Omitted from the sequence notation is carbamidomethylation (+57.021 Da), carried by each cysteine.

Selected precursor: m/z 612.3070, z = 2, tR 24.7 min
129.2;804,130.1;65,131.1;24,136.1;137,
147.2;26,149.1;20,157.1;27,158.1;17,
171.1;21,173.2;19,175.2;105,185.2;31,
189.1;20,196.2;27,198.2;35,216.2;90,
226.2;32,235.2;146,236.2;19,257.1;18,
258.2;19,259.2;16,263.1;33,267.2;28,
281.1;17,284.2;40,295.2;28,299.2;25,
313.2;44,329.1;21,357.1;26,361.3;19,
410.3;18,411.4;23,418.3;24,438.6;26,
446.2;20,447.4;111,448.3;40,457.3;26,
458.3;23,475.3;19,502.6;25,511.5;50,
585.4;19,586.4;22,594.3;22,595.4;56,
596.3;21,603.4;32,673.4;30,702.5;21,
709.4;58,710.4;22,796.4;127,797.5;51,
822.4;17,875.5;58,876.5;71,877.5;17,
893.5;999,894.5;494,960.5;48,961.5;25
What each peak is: {"361.3": "y3 +SVR", "448.3": "y4 +S", "595.4": "y5 +F", "709.4": "y6 +N", "796.4": "y7 +S", "893.5": "y8 +P", "447.4": "y8++", "157.1": "y1-H2O", "875.5": "y8-H2O", "876.5": "y8-NH3", "185.2": "b2-H2O", "313.2": "b3-H2O", "410.3": "b4-H2O", "175.2": "y1 or a2", "603.4": "parent-H2O++", "596.3": "y5 iso1", "710.4": "y6 iso1", "797.5": "y7 iso1", "877.5": "y8-NH3 iso1", "894.5": "y8 iso1"}
Proposed sequence: DSKPSNFSSVR - 0.99
Modified residues: none
Calculated mass: 1222.5942 Da
Bond coverage: 6 of 10
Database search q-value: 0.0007
Precursor neutral mass: 1222.599 Da
Residues whose order the peaks leave open: D1-K3, S9-R11

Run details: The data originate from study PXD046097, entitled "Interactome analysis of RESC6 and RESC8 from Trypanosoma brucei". organism=Trypanosoma brucei. Sample details: strain: procyclic form 29-13; material: mitochondrial extract; extract: streptavidin pulldown of biotinylated proteins; genotype: RESC8-TurboID, RESC14 RNAi. The digesting enzyme was trypsin. Mass spectrometer Orbitrap Fusion Lumos, fragmentation HCD. Fragment masses are of low resolution, good to about 0.5 m/z.